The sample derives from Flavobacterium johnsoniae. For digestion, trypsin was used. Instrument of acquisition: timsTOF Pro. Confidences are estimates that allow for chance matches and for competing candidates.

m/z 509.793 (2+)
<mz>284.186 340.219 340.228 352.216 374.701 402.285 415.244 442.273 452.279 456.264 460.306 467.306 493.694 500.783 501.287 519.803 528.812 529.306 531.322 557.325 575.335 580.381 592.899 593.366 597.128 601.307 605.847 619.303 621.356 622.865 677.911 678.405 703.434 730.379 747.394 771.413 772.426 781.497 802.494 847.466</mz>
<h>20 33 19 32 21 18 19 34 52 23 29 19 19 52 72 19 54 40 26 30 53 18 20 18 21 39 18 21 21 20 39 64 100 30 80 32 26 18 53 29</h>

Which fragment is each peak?
703.434,y6
575.335,y5
802.494,y7
452.279,y8²⁺
500.783,parent-H2O²⁺
352.216,y6²⁺
771.413,b7
557.325,y5-H2O
460.306,y4

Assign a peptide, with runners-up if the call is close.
{"DTVKDVLTK": "high"}